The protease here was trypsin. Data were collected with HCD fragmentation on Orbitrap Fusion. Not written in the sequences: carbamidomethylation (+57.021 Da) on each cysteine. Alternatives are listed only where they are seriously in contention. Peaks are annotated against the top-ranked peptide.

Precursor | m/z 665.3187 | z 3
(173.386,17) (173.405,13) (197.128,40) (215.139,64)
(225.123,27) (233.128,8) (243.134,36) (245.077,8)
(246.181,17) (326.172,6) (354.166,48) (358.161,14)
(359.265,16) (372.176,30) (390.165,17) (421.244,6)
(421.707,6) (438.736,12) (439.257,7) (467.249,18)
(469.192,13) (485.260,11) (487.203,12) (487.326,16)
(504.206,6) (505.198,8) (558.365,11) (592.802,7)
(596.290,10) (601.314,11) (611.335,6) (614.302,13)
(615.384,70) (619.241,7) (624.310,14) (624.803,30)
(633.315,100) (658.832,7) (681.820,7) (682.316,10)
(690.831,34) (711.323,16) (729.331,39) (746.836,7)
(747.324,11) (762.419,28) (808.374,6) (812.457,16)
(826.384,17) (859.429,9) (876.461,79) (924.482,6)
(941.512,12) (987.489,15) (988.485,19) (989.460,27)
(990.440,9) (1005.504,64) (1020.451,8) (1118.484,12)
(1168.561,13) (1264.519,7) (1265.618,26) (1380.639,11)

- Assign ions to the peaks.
  a2 (215.139); b2-H2O (225.123); b2 (243.134); int(ED) (245.077); y2 (246.181); b3-H2O (354.166); int(LED) (358.161); y3 (359.265); b3 (372.176); int(PYE) (390.165); y8 2+ (438.736); b4-H2O (467.249); b4 (485.260); int(ELED) (487.203); y4 (487.326); int(PYEN) (504.206); y5 (558.365); b5-H2O (596.290); y11-CH4SO 2+ (601.314); b5 (614.302); y6 (615.384); y11-H2O 2+ (624.310); y11-NH3 2+ (624.803); y11 2+ (633.315); y12-CH4SO 2+ (658.832); y12-H2O 2+ (681.820); y12-NH3 2+ (682.316); y12 2+ (690.831); b6-H2O (711.323); b6 (729.331); y13-NH3 2+ (746.836); y7 (762.419); b7-H2O (808.374); b7 (826.384); y8-NH3 (859.429); y8 (876.461); y9-CH4SO (941.512); y9-H2O (987.489); y9-NH3 (988.485); y9 (1005.504); b9 (1118.484); y10 (1168.561); y11 (1265.618); y12 (1380.639)

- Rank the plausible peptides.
  EIELEDPYENM(+15.99)GAQLVK
P(correct): 0.99
Other contenders: none in contention

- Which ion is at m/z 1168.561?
  The signal at m/z 1168.561 is annotated y10: the last 10 residues (YENMGAQLVK), charge 1+.